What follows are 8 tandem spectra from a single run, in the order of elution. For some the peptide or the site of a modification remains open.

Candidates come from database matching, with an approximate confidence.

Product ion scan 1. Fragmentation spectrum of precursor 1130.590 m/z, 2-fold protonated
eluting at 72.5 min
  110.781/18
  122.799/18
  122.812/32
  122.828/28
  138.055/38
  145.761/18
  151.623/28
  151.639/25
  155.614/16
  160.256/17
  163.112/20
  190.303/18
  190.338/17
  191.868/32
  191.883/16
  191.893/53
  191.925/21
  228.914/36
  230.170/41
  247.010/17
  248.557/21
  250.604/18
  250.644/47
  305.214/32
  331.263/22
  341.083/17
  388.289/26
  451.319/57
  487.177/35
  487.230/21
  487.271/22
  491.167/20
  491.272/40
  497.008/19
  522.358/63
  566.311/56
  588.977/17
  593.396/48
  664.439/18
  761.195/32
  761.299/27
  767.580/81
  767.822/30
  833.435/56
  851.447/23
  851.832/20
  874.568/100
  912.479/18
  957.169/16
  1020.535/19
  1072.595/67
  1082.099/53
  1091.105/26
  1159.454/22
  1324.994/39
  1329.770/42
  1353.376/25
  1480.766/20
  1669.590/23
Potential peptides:
#1 [TMTpro]-SSSPTS[Phospho]PTQEPLAAAK[TMTpro], probability 70%
#2 [TMTpro]-SSSPT[Phospho]SPTQEPLAAAK[TMTpro], probability 15%
Positional isomers that this scan does not fully resolve.
Peak identities (first sequence):
  110.781/18 (?)
  122.799/18 (?)
  122.812/32 (?)
  122.828/28 (?)
  138.055/38 (?)
  145.761/18 (?)
  151.623/28 (?)
  151.639/25 (?)
  155.614/16 (?)
  160.256/17 (?)
  163.112/20 (?)
  190.303/18 (?)
  190.338/17 (?)
  191.868/32 (?)
  191.883/16 (?)
  191.893/53 (?)
  191.925/21 (?)
  228.914/36 (?)
  230.170/41 (?)
  247.010/17 (?)
  248.557/21 (?)
  250.604/18 (?)
  250.644/47 (?)
  305.214/32 (whole tag)
  331.263/22 (?)
  341.083/17 (?)
  388.289/26 (?)
  451.319/57 (y1)
  487.177/35 (?)
  487.230/21 (?)
  487.271/22 (?)
  491.167/20 (?)
  491.272/40 (?)
  497.008/19 (?)
  522.358/63 (y2)
  566.311/56 (b3)
  588.977/17 (?)
  593.396/48 (y3)
  664.439/18 (y4)
  761.195/32 (?)
  761.299/27 (?)
  767.580/81 (?)
  767.822/30 (?)
  833.435/56 (b6-H3PO4)
  851.447/23 (?)
  851.832/20 (?)
  874.568/100 (y6)
  912.479/18 (?)
  957.169/16 (?)
  1020.535/19 (?)
  1072.595/67 (?)
  1082.099/53 (?)
  1091.105/26 (?)
  1159.454/22 (?)
  1324.994/39 (?)
  1329.770/42 (y10)
  1353.376/25 (?)
  1480.766/20 (?)
  1669.590/23 (?)

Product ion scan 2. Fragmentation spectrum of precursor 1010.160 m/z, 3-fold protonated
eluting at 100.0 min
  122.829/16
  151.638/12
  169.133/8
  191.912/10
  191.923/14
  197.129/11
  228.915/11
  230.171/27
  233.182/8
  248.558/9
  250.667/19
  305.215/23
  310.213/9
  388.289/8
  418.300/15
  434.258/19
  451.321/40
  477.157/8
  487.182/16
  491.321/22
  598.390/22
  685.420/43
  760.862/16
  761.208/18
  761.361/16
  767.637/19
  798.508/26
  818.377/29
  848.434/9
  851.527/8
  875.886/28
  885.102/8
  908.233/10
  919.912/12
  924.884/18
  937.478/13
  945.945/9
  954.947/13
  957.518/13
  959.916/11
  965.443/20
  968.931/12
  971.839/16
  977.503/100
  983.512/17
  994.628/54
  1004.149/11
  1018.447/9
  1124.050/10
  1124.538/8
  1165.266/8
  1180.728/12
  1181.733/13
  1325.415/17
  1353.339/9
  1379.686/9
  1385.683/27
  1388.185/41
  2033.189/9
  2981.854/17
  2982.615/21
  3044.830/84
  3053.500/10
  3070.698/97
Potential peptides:
#1 [TMTpro]-ESEAQ[Deamidated]DS[Phospho]VSRGSDDSVPVISFK[TMTpro], probability 90%
Residues the ladder does not order: S2-D6, S7-D14, S15-V16, P17-V18
Peak identities:
  122.829/16 (?)
  151.638/12 (?)
  169.133/8 (?)
  191.912/10 (?)
  191.923/14 (?)
  197.129/11 (?)
  228.915/11 (?)
  230.171/27 (?)
  233.182/8 (?)
  248.558/9 (?)
  250.667/19 (?)
  305.215/23 (whole tag)
  310.213/9 (PVI internal)
  388.289/8 (?)
  418.300/15 (?)
  434.258/19 (b1)
  451.321/40 (y1)
  477.157/8 (?)
  487.182/16 (?)
  491.321/22 (?)
  598.390/22 (y2)
  685.420/43 (y3)
  760.862/16 (b12-H3PO4++)
  761.208/18 (?)
  761.361/16 (b12-H3PO4++ iso1)
  767.637/19 (?)
  798.508/26 (y4)
  818.377/29 (b13-H3PO4++)
  848.434/9 (?)
  851.527/8 (?)
  875.886/28 (b14-H3PO4++)
  885.102/8 (?)
  908.233/10 (?)
  919.912/12 (?)
  924.884/18 (b14++)
  937.478/13 (?)
  945.945/9 (?)
  954.947/13 (?)
  957.518/13 (?)
  959.916/11 (?)
  965.443/20 (b6)
  968.931/12 (b16-H3PO4++)
  971.839/16 (?)
  977.503/100 (precursor-H3PO4+++)
  983.512/17 (?)
  994.628/54 (y6)
  1004.149/11 (precursor-H2O+++)
  1018.447/9 (?)
  1124.050/10 (?)
  1124.538/8 (?)
  1165.266/8 (?)
  1180.728/12 (y8)
  1181.733/13 (y8 iso1)
  1325.415/17 (?)
  1353.339/9 (?)
  1379.686/9 (?)
  1385.683/27 (?)
  1388.185/41 (?)
  2033.189/9 (?)
  2981.854/17 (?)
  2982.615/21 (?)
  3044.830/84 (?)
  3053.500/10 (?)
  3070.698/97 (?)

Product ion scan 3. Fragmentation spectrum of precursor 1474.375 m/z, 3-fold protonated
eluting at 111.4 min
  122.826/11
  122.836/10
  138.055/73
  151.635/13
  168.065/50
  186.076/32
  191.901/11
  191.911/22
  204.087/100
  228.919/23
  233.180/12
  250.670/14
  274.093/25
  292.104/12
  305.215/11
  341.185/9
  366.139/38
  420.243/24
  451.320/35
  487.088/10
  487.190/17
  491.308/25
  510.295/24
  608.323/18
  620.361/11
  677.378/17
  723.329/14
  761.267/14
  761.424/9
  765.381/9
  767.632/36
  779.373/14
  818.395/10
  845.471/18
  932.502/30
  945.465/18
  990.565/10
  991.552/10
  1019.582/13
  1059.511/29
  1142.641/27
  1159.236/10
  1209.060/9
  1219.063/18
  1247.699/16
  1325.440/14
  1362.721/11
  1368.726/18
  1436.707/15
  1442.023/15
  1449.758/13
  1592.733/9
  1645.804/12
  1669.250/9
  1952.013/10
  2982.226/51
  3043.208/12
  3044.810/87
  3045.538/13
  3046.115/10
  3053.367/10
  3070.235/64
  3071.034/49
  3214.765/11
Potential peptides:
#1 [TMTpro]-STDAEHNPC[Carbamidomethyl]GAIVTGYSDQQPDIISNGSILS[Phospho]NENK[TMTpro] with an M+1 precursor, probability 35%
#2 [TMTpro]-STDAEHNPC[Carbamidomethyl]GAIVTGY[Phospho]SDQQPDIISNGSILSNENK[TMTpro] with an M+1 precursor, probability 5%
#3 [TMTpro]-STDAEHNPC[Carbamidomethyl]GAIVTGYS[Phospho]DQQPDIISNGSILSNENK[TMTpro] with an M+1 precursor, probability 5%
Positional isomers that this scan does not fully resolve.
Peak identities (first sequence):
  122.826/11 (?)
  122.836/10 (?)
  138.055/73 (?)
  151.635/13 (?)
  168.065/50 (?)
  186.076/32 (?)
  191.901/11 (?)
  191.911/22 (?)
  204.087/100 (?)
  228.919/23 (?)
  233.180/12 (?)
  250.670/14 (?)
  274.093/25 (?)
  292.104/12 (?)
  305.215/11 (whole tag)
  341.185/9 (?)
  366.139/38 (?)
  420.243/24 (?)
  451.320/35 (y1)
  487.088/10 (?)
  487.190/17 (?)
  491.308/25 (?)
  510.295/24 (?)
  608.323/18 (b3)
  620.361/11 (?)
  677.378/17 (y3-NH3)
  723.329/14 (?)
  761.267/14 (?)
  761.424/9 (?)
  765.381/9 (?)
  767.632/36 (?)
  779.373/14 (b12++)
  818.395/10 (?)
  845.471/18 (?)
  932.502/30 (?)
  945.465/18 (b6)
  990.565/10 (y6-H3PO4)
  991.552/10 (?)
  1019.582/13 (?)
  1059.511/29 (b7)
  1142.641/27 (?)
  1159.236/10 (?)
  1209.060/9 (?)
  1219.063/18 (?)
  1247.699/16 (y9-H3PO4)
  1325.440/14 (?)
  1362.721/11 (?)
  1368.726/18 (?)
  1436.707/15 (?)
  1442.023/15 (?)
  1449.758/13 (?)
  1592.733/9 (?)
  1645.804/12 (?)
  1669.250/9 (?)
  1952.013/10 (?)
  2982.226/51 (?)
  3043.208/12 (?)
  3044.810/87 (?)
  3045.538/13 (?)
  3046.115/10 (?)
  3053.367/10 (?)
  3070.235/64 (?)
  3071.034/49 (?)
  3214.765/11 (?)

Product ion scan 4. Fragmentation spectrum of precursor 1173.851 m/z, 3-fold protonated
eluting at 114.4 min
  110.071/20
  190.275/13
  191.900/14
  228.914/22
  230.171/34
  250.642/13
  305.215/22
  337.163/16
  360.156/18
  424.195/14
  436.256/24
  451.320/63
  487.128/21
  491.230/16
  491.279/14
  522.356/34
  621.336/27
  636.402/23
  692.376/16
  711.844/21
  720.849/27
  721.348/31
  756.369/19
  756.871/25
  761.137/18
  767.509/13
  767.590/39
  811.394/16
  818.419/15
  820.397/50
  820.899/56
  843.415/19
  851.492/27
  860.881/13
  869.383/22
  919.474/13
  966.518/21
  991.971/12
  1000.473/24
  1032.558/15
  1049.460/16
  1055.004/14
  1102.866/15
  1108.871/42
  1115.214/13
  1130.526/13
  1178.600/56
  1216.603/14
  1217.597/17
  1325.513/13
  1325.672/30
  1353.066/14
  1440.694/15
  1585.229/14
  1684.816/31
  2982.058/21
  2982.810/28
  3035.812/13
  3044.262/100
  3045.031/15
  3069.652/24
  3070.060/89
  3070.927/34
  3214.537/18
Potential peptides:
#1 [TMTpro]-MGQAGS[Phospho]TIS[Phospho]N[Deamidated]SHAQPFDFPDDSQNAK[TMTpro], probability 40%
#2 [TMTpro]-MGQAGS[Phospho]TIS[Phospho]NSHAQ[Deamidated]PFDFPDDSQNAK[TMTpro], probability 25%
#3 [TMTpro]-MGQAGS[Phospho]TISNS[Phospho]HAQPFDFPDDSQNAK[TMTpro] with an M+1 precursor, probability 15%
Peak identities (first sequence):
  110.071/20 (immonium H)
  190.275/13 (?)
  191.900/14 (?)
  228.914/22 (?)
  230.171/34 (?)
  250.642/13 (?)
  305.215/22 (whole tag)
  337.163/16 (HAQ internal)
  360.156/18 (PFD internal)
  424.195/14 (SHAQ internal)
  436.256/24 (b1)
  451.320/63 (y1)
  487.128/21 (?)
  491.230/16 (?)
  491.279/14 (?)
  522.356/34 (y2)
  621.336/27 (b3)
  636.402/23 (y3)
  692.376/16 (b4)
  711.844/21 (y10-H2O++)
  720.849/27 (y10++)
  721.348/31 (y10++ iso1)
  756.369/19 (?)
  756.871/25 (?)
  761.137/18 (?)
  767.509/13 (?)
  767.590/39 (?)
  811.394/16 (?)
  818.419/15 (b6-H3PO4)
  820.397/50 (?)
  820.899/56 (?)
  843.415/19 (?)
  851.492/27 (y5)
  860.881/13 (?)
  869.383/22 (b14-H3PO4++)
  919.474/13 (?)
  966.518/21 (y6)
  991.971/12 (?)
  1000.473/24 (?)
  1032.558/15 (b8-H3PO4)
  1049.460/16 (?)
  1055.004/14 (?)
  1102.866/15 (?)
  1108.871/42 (?)
  1115.214/13 (?)
  1130.526/13 (b8)
  1178.600/56 (y8)
  1216.603/14 (?)
  1217.597/17 (?)
  1325.513/13 (?)
  1325.672/30 (y9)
  1353.066/14 (?)
  1440.694/15 (y10)
  1585.229/14 (?)
  1684.816/31 (y12)
  2982.058/21 (?)
  2982.810/28 (?)
  3035.812/13 (?)
  3044.262/100 (?)
  3045.031/15 (?)
  3069.652/24 (?)
  3070.060/89 (?)
  3070.927/34 (?)
  3214.537/18 (?)

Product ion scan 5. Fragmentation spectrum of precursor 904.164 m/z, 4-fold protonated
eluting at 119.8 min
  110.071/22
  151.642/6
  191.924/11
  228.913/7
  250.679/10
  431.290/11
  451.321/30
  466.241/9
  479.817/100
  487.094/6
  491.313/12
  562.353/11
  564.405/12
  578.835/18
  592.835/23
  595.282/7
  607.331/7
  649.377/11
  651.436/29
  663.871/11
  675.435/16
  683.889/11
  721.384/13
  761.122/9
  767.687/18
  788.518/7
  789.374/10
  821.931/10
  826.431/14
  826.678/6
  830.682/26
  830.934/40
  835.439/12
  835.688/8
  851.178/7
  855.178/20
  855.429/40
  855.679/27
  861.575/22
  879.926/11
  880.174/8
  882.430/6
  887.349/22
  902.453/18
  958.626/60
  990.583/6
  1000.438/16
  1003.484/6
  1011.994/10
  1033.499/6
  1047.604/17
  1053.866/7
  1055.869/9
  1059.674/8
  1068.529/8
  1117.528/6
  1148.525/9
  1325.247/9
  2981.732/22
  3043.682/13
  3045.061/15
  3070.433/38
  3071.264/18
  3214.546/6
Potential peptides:
#1 [TMTpro]-GSIILDSGHLS[Phospho]TAS[Phospho]S[Phospho]SDDLK[TMTpro]GEEGSFR, probability 25%
#2 [TMTpro]-GSIILDSGHLS[Phospho]TASS[Phospho]S[Phospho]DDLK[TMTpro]GEEGSFR, probability 20%
#3 [TMTpro]-GSIILDSGHLS[Phospho]TAS[Phospho]SS[Phospho]DDLK[TMTpro]GEEGSFR, probability 20%
#4 [TMTpro]-GSIILDSGHLS[Phospho]T[Phospho]ASS[Phospho]SDDLK[TMTpro]GEEGSFR, probability 10%
Positional isomers that this scan does not fully resolve.
Peak identities (first sequence):
  110.071/22 (immonium H)
  151.642/6 (?)
  191.924/11 (?)
  228.913/7 (?)
  250.679/10 (?)
  431.290/11 (?)
  451.321/30 (?)
  466.241/9 (y4)
  479.817/100 (?)
  487.094/6 (?)
  491.313/12 (?)
  562.353/11 (b3)
  564.405/12 (?)
  578.835/18 (?)
  592.835/23 (b9++)
  595.282/7 (y5)
  607.331/7 (y8++)
  649.377/11 (b10++)
  651.436/29 (?)
  663.871/11 (y9++)
  675.435/16 (b4)
  683.889/11 (b11-H3PO4++)
  721.384/13 (y10++)
  761.122/9 (?)
  767.687/18 (?)
  788.518/7 (b5)
  789.374/10 (?)
  821.931/10 (?)
  826.431/14 (?)
  826.678/6 (?)
  830.682/26 (?)
  830.934/40 (?)
  835.439/12 (?)
  835.688/8 (?)
  851.178/7 (?)
  855.178/20 (?)
  855.429/40 (?)
  855.679/27 (?)
  861.575/22 (?)
  879.926/11 (?)
  880.174/8 (?)
  882.430/6 (?)
  887.349/22 (?)
  902.453/18 (?)
  958.626/60 (?)
  990.583/6 (b7)
  1000.438/16 (?)
  1003.484/6 (?)
  1011.994/10 (?)
  1033.499/6 (?)
  1047.604/17 (b8)
  1053.866/7 (?)
  1055.869/9 (?)
  1059.674/8 (?)
  1068.529/8 (?)
  1117.528/6 (?)
  1148.525/9 (?)
  1325.247/9 (?)
  2981.732/22 (?)
  3043.682/13 (?)
  3045.061/15 (?)
  3070.433/38 (?)
  3071.264/18 (?)
  3214.546/6 (?)

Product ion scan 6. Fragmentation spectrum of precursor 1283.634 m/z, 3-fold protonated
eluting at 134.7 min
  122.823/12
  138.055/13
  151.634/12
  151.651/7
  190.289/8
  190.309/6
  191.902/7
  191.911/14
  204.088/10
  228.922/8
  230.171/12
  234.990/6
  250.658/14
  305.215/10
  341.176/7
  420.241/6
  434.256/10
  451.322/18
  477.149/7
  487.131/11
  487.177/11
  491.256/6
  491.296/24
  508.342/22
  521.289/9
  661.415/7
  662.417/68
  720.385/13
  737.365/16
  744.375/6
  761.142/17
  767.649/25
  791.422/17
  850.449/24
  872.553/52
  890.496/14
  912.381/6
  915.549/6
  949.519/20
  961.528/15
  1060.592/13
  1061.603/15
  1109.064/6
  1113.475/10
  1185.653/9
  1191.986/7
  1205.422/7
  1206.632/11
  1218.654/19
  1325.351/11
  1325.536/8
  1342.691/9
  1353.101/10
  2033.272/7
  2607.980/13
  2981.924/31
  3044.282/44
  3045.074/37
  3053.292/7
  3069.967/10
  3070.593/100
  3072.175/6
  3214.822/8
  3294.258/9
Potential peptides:
#1 [TMTpro]-ESAQAVAVALS[Phospho]PK[TMTpro]ES[Phospho]S[Phospho]EDTEVPLPNK[TMTpro], probability 30%
#2 [TMTpro]-ESAQAVAVALS[Phospho]PK[TMTpro]ES[Phospho]SEDT[Phospho]EVPLPNK[TMTpro], probability 25%
#3 [TMTpro]-ESAQAVAVALS[Phospho]PK[TMTpro]ESS[Phospho]EDT[Phospho]EVPLPNK[TMTpro], probability 20%
#4 [TMTpro]-ESAQAVAVALSPK[TMTpro]ES[Phospho]S[Phospho]EDT[Phospho]EVPLPNK[TMTpro], probability 5%
Positional isomers that this scan does not fully resolve.
Peak identities (first sequence):
  122.823/12 (?)
  138.055/13 (?)
  151.634/12 (?)
  151.651/7 (?)
  190.289/8 (?)
  190.309/6 (?)
  191.902/7 (?)
  191.911/14 (?)
  204.088/10 (?)
  228.922/8 (?)
  230.171/12 (?)
  234.990/6 (?)
  250.658/14 (?)
  305.215/10 (whole tag)
  341.176/7 (?)
  420.241/6 (?)
  434.256/10 (b1)
  451.322/18 (y1)
  477.149/7 (?)
  487.131/11 (?)
  487.177/11 (?)
  491.256/6 (?)
  491.296/24 (?)
  508.342/22 (?)
  521.289/9 (b2)
  661.415/7 (?)
  662.417/68 (y3)
  720.385/13 (b4)
  737.365/16 (?)
  744.375/6 (?)
  761.142/17 (?)
  767.649/25 (?)
  791.422/17 (b5)
  850.449/24 (?)
  872.553/52 (y5)
  890.496/14 (b6)
  912.381/6 (?)
  915.549/6 (?)
  949.519/20 (?)
  961.528/15 (b7)
  1060.592/13 (b8)
  1061.603/15 (b8 iso1)
  1109.064/6 (?)
  1113.475/10 (?)
  1185.653/9 (?)
  1191.986/7 (?)
  1205.422/7 (?)
  1206.632/11 (?)
  1218.654/19 (?)
  1325.351/11 (?)
  1325.536/8 (?)
  1342.691/9 (?)
  1353.101/10 (?)
  2033.272/7 (?)
  2607.980/13 (?)
  2981.924/31 (?)
  3044.282/44 (?)
  3045.074/37 (?)
  3053.292/7 (?)
  3069.967/10 (?)
  3070.593/100 (?)
  3072.175/6 (?)
  3214.822/8 (?)
  3294.258/9 (?)

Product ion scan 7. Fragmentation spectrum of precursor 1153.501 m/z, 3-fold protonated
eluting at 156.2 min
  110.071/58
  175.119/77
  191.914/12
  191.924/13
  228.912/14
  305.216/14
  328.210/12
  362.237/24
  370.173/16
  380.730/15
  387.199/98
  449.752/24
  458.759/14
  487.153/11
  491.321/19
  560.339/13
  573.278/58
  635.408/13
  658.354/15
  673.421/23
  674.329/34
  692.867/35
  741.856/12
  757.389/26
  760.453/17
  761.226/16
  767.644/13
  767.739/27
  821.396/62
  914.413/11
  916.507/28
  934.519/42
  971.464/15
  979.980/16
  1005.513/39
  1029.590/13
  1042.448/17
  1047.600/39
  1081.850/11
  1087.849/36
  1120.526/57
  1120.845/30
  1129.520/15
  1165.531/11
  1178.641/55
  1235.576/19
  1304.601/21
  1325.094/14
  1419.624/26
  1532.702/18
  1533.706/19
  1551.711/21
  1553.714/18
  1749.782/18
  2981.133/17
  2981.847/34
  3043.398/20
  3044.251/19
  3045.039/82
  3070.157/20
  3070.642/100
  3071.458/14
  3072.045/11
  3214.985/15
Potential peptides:
#1 [TMTpro]-GPTLSSSLMHS[Phospho]ESELDS[Phospho]DDAIFTWPDR with an M+1 precursor, probability 99%
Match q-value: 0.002 | Residues the ladder does not order: P2-T3, E12-E14, L15-S17, A20-I21, P25-D26
Peak identities:
  110.071/58 (immonium H)
  175.119/77 (y1)
  191.914/12 (?)
  191.924/13 (?)
  228.912/14 (?)
  305.216/14 (whole tag)
  328.210/12 (?)
  362.237/24 (b1)
  370.173/16 (y3-NH3)
  380.730/15 (?)
  387.199/98 (y3)
  449.752/24 (?)
  458.759/14 (?)
  487.153/11 (?)
  491.321/19 (?)
  560.339/13 (b3)
  573.278/58 (y4)
  635.408/13 (?)
  658.354/15 (b10++)
  673.421/23 (b4)
  674.329/34 (y5)
  692.867/35 (b11-H3PO4++)
  741.856/12 (b11++)
  757.389/26 (b12-H3PO4++)
  760.453/17 (b5)
  761.226/16 (?)
  767.644/13 (?)
  767.739/27 (?)
  821.396/62 (y6)
  914.413/11 (b14++)
  916.507/28 (b7-H2O)
  934.519/42 (b7)
  971.464/15 (?)
  979.980/16 (?)
  1005.513/39 (y8)
  1029.590/13 (b8-H2O)
  1042.448/17 (?)
  1047.600/39 (b8)
  1081.850/11 (?)
  1087.849/36 (?)
  1120.526/57 (?)
  1120.845/30 (?)
  1129.520/15 (?)
  1165.531/11 (?)
  1178.641/55 (b9)
  1235.576/19 (y10)
  1304.601/21 (y11-H3PO4)
  1325.094/14 (?)
  1419.624/26 (y12-H3PO4)
  1532.702/18 (y13-H3PO4)
  1533.706/19 (y13-H3PO4 iso1)
  1551.711/21 (?)
  1553.714/18 (?)
  1749.782/18 (?)
  2981.133/17 (?)
  2981.847/34 (?)
  3043.398/20 (?)
  3044.251/19 (?)
  3045.039/82 (?)
  3070.157/20 (?)
  3070.642/100 (?)
  3071.458/14 (?)
  3072.045/11 (?)
  3214.985/15 (?)

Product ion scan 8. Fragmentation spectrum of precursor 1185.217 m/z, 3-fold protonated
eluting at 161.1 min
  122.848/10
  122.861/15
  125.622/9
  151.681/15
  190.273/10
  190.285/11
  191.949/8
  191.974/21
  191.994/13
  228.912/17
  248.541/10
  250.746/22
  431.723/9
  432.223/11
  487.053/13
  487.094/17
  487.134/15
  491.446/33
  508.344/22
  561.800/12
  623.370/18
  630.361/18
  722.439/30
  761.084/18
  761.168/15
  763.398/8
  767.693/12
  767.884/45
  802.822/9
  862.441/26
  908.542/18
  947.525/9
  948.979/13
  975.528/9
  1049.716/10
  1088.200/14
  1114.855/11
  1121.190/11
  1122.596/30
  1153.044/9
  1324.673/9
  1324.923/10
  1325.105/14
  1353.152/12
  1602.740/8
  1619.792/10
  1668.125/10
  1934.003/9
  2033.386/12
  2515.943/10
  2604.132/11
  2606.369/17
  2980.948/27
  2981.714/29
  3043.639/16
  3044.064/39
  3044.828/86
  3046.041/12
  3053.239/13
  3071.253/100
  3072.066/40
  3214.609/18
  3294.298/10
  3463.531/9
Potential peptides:
#1 [TMTpro]-DASFHIFPATS[Phospho]TAES[Phospho]S[Phospho]PAANVSVVDGK[TMTpro], probability 25%
#2 [TMTpro]-DASFHIFPAT[Phospho]STAES[Phospho]S[Phospho]PAANVSVVDGK[TMTpro], probability 15%
#3 [TMTpro]-DASFHIFPATST[Phospho]AES[Phospho]S[Phospho]PAANVSVVDGK[TMTpro], probability 10%
#4 [TMTpro]-DASFHIFPAT[Phospho]S[Phospho]TAESS[Phospho]PAANVSVVDGK[TMTpro], probability 10%
Positional isomers that this scan does not fully resolve.
Peak identities (first sequence):
  122.848/10 (?)
  122.861/15 (?)
  125.622/9 (?)
  151.681/15 (?)
  190.273/10 (?)
  190.285/11 (?)
  191.949/8 (?)
  191.974/21 (?)
  191.994/13 (?)
  228.912/17 (?)
  248.541/10 (?)
  250.746/22 (?)
  431.723/9 (b5++)
  432.223/11 (?)
  487.053/13 (?)
  487.094/17 (?)
  487.134/15 (?)
  491.446/33 (?)
  508.344/22 (y2)
  561.800/12 (b7++)
  623.370/18 (y3)
  630.361/18 (?)
  722.439/30 (y4)
  761.084/18 (?)
  761.168/15 (?)
  763.398/8 (?)
  767.693/12 (?)
  767.884/45 (?)
  802.822/9 (?)
  862.441/26 (b5)
  908.542/18 (y6)
  947.525/9 (a6)
  948.979/13 (?)
  975.528/9 (b6)
  1049.716/10 (?)
  1088.200/14 (?)
  1114.855/11 (?)
  1121.190/11 (?)
  1122.596/30 (b7)
  1153.044/9 (?)
  1324.673/9 (?)
  1324.923/10 (?)
  1325.105/14 (?)
  1353.152/12 (?)
  1602.740/8 (?)
  1619.792/10 (?)
  1668.125/10 (?)
  1934.003/9 (?)
  2033.386/12 (?)
  2515.943/10 (?)
  2604.132/11 (?)
  2606.369/17 (?)
  2980.948/27 (?)
  2981.714/29 (?)
  3043.639/16 (?)
  3044.064/39 (?)
  3044.828/86 (?)
  3046.041/12 (?)
  3053.239/13 (?)
  3071.253/100 (?)
  3072.066/40 (?)
  3214.609/18 (?)
  3294.298/10 (?)
  3463.531/9 (?)

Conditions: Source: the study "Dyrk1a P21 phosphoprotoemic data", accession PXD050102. The material is from Mus musculus. Whole brains snap-frozen, trypsin-digested, fractionated by solid-phase extraction; phosphopeptides enriched by site-specific antibody immunoaffinity (protein A beads); LC-MS/MS on Orbitrap Fusion. The sample: material: whole brain; time: postnatal day 21; extract: phosphopeptide immunoaffinity enrichment. enzyme=trypsin. The measurements used Orbitrap Fusion as the mass spectrometer and HCD for fragmentation.